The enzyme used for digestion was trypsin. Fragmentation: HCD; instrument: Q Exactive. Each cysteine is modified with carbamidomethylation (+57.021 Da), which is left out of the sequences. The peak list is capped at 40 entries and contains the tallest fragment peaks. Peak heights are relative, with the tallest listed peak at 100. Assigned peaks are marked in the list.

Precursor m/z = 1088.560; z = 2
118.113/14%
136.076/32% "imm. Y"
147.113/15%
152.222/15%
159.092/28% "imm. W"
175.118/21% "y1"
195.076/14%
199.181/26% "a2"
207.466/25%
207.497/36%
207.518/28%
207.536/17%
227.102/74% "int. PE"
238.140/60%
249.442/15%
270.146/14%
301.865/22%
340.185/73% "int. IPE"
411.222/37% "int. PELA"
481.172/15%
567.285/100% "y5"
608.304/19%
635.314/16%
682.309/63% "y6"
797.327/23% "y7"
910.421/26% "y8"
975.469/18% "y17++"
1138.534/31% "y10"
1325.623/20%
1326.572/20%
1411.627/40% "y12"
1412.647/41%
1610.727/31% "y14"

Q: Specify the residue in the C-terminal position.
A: Arginine, written R.

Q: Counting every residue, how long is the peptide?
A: Peptide length = 19 residues.

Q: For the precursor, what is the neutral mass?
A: The m/z less the proton mass (1.00728), all multiplied by 2, is 2175.105 Da.

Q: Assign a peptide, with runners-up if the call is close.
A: LIPELAQSWEVLDN[Deamidated]GATYR
Certainty: 0.90

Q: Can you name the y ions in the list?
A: y1, y5, y6, y7, y8, y10, y12, y14 and y17.